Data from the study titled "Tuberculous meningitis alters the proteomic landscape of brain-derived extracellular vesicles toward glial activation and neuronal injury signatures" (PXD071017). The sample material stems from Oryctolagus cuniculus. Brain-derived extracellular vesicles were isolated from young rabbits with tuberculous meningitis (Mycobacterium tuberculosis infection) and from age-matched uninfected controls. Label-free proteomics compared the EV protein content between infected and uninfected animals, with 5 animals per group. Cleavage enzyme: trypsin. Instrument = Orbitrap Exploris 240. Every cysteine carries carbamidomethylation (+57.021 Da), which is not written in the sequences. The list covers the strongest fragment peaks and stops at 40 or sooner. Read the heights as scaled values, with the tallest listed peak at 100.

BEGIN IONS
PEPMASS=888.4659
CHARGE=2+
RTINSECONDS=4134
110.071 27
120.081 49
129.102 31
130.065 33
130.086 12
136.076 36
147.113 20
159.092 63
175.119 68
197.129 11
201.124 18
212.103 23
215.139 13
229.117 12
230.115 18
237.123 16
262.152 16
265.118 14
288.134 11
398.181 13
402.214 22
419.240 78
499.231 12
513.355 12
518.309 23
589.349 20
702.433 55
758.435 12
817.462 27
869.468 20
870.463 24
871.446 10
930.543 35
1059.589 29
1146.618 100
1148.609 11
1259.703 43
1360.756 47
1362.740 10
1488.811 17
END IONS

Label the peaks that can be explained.
175.119,y1
419.240,y3
518.309,y4
589.349,y5
702.433,y6
817.462,y7
930.543,y8
1059.589,y9
1146.618,y10
1259.703,y11
1360.756,y12
1488.811,y13
288.134,b2
402.214,y3-NH3
398.181,b3-H2O
499.231,b4-H2O
197.129,internal VP
201.124,internal LS
212.103,internal TQ-H2O
215.139,internal TL
229.117,internal LD
230.115,internal TQ
120.081,Imm-F
159.092,Imm-W

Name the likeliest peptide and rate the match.
WTQTLSELDLAVPFR
Reliability: very strong, 99%

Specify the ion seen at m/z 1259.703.
m/z 1259.703: y11, the last 11 residues (LSELDLAVPFR), charge 1+.

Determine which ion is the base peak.
mz=1146.618; ion=y10; description=the last 10 residues (SELDLAVPFR), charge 1+